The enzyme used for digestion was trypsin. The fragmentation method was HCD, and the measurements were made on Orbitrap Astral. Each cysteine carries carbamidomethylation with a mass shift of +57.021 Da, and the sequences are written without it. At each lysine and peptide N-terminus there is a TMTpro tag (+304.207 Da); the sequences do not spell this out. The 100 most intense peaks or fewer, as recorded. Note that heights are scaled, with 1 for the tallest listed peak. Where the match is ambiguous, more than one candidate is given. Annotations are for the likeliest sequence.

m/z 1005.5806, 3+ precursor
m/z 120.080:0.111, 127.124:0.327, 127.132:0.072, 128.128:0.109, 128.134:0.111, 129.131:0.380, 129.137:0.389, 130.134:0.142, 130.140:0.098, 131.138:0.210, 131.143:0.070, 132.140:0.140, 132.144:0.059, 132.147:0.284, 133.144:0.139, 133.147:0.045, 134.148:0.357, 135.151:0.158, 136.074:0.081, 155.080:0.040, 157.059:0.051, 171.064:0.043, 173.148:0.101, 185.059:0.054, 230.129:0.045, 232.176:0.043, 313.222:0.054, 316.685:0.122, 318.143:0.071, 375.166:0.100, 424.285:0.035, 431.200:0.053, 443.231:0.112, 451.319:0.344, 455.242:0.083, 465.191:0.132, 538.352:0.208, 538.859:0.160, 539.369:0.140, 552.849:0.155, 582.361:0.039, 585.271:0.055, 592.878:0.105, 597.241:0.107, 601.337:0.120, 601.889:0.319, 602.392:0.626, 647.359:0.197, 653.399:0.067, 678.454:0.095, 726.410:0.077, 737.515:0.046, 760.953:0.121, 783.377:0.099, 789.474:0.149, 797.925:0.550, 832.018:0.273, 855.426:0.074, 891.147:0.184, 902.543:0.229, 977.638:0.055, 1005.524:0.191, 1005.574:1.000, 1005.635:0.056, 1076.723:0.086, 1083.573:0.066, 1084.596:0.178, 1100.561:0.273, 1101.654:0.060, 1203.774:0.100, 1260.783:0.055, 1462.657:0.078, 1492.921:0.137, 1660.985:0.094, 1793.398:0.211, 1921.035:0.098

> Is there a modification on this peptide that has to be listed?
The answer is no.

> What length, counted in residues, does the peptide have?
It has 20 residues.

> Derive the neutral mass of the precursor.
3013.720 Da [(m/z − 1.00728) × 3].

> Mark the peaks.
y1 451.319
y2 582.361
y3 653.399
y7 1083.573
b1 737.515
b5^2 552.849
b6 1203.774
b6^2 602.392
b7 1260.783
b9^2 760.953
b10^2 789.474
b12^2 902.543
precursor^3 1005.574
int. GPY 318.143
int. GPYG 375.166
immonium F 120.080
immonium Y 136.074
reporter 127.124
reporter 127.132
reporter 128.128
reporter 128.134
reporter 129.131
reporter 129.137
reporter 130.134
reporter 130.140
reporter 131.138
reporter 131.143
reporter 132.140
reporter 132.144
reporter 132.147
reporter 133.144
reporter 133.147
reporter 134.148
reporter 135.151

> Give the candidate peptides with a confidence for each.
- KGPNVVGPYGLLQPFADAMK (prob. 0.99)

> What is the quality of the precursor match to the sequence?
m/z calculated: 1005.5821. Resulting error: -1.5 ppm.

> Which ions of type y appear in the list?
y1, y2, y3 and y7.